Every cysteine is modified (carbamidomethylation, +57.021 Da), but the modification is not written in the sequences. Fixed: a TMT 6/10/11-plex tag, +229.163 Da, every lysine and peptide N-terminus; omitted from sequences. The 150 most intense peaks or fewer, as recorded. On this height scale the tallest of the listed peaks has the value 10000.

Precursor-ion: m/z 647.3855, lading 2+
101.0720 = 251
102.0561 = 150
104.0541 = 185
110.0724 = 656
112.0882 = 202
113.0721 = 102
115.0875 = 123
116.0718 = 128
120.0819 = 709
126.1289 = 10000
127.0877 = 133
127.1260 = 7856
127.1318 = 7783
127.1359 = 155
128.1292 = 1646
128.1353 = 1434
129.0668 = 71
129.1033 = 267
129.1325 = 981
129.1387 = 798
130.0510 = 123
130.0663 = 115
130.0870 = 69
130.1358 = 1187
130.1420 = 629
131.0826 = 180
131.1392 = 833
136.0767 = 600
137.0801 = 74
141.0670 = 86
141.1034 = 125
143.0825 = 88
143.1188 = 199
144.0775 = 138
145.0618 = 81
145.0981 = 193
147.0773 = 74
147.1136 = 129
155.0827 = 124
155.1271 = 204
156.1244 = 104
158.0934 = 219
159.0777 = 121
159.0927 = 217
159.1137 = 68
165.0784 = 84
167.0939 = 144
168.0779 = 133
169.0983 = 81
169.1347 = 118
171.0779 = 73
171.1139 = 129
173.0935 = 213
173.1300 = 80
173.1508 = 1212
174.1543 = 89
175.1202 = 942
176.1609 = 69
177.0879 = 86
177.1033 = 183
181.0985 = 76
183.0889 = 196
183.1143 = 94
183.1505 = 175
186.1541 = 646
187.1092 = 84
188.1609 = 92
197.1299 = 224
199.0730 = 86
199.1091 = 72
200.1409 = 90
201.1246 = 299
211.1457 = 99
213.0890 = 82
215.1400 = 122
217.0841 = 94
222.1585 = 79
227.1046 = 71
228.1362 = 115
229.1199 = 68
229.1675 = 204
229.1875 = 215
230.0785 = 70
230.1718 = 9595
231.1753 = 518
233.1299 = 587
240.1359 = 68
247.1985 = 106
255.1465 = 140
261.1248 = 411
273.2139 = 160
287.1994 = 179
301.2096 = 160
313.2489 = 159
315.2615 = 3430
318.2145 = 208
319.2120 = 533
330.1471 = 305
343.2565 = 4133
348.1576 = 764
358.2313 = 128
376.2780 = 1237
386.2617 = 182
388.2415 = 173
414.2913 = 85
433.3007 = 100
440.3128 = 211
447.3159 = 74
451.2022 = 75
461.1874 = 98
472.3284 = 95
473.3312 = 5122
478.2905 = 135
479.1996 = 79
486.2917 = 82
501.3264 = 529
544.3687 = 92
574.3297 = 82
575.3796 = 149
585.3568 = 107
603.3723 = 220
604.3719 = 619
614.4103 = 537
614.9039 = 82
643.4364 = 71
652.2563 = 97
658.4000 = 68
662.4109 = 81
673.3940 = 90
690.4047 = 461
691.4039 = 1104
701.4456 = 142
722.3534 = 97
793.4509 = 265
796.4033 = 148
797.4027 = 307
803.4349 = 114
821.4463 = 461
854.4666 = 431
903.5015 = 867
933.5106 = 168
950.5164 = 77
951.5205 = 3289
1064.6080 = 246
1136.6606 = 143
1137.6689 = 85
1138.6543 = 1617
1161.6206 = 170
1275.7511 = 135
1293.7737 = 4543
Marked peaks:
ion	m/z
y1	376.2780
y2	473.3312
y3	604.3719
y4	691.4039
y5	854.4666
y6	951.5205
b1	343.2565
b2	440.3128
b3	603.3723
b4	690.4047
b5	821.4463
y4-H2O	673.3940
y6-H2O	933.5106
b3-H2O	585.3568
b5-H2O	803.4349
a1	315.2615
a3	575.3796
a4	662.4109
a5	793.4509
precursor	1293.7737
internal PYS-H2O	330.1471
internal PYS	348.1576
internal PYSM	479.1996
M immonium	104.0541
Y immonium	136.0767
intact tag	230.1718
reporter ion	126.1289
reporter ion	127.1260
reporter ion	127.1318
reporter ion	127.1359
reporter ion	128.1292
reporter ion	128.1353
reporter ion	129.1325
reporter ion	129.1387
reporter ion	130.1358
reporter ion	130.1420
reporter ion	131.1392
Y immonium isotope	137.0801
intact tag isotope	231.1753
Matches:
* LPYSMPK (prob. 99%)
Theoretical neutral mass: 1292.7568 Da
Mass error: -0.3 ppm
Share of listed intensity explained: 77%
Source protein: Probable extra-cytoplasmic solute receptor (H16_B0766, Q0K361)
Location: 119-125

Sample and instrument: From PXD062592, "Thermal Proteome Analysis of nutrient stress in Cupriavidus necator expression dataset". Biological source: Cupriavidus necator H16. Conditions of this sample: strain: H16; material: cells. Enzymatic digestion was performed using trypsin. The data come from Q Exactive. Multiply charged fragments may be listed at their singly charged m/z, since the data were charge-deconvoluted.